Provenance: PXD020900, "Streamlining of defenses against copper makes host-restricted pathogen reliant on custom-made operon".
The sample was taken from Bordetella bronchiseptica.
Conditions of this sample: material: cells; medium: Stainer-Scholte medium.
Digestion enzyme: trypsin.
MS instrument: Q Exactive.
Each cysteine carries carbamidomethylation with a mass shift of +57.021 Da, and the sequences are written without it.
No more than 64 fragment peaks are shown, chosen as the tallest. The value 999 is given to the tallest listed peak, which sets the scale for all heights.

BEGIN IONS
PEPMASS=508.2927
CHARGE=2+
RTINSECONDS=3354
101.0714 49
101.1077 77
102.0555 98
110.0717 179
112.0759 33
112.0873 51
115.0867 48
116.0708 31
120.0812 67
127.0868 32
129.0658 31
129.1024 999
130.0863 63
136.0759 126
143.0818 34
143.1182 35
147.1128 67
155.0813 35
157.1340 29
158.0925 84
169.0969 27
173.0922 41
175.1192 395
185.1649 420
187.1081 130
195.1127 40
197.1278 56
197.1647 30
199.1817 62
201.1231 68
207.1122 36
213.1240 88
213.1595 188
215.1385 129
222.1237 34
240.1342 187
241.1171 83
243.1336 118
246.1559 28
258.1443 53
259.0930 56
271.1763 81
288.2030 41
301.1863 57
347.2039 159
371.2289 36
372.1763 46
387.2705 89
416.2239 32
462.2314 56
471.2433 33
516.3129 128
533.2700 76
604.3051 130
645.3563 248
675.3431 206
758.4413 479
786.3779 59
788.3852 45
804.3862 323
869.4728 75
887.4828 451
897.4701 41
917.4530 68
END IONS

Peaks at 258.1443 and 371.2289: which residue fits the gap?
It works out to 113.0846, which fits leucine or isoleucine (L/I) (residue mass 113.0841).

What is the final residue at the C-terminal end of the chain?
R = arginine.

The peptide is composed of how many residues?
The peptide has 8 residues.

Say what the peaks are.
[(101.11, "a1"), (102.06, "immonium E"), (112.09, "immonium R-NH3"), (158.09, "y1-NH3"), (175.12, "y1"), (240.13, "b2-H2O"), (241.12, "b2-NH3"), (258.14, "b2"), (271.18, "y2-NH3"), (288.20, "y2"), (371.23, "b3"), (372.18, "EIE internal"), (387.27, "y3"), (471.24, "IEEV internal"), (516.31, "y4"), (645.36, "y5"), (758.44, "y6"), (869.47, "y7-H2O"), (887.48, "y7")]

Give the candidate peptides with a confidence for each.
KEIEEVIR (high)
Likely co-fragmented peptide: VLEAAADTAR [z=2] - b2 213.16, y2 246.16, y3 347.20, y4 462.23, y5 533.27, y6 604.31, y7 675.34, y8 804.39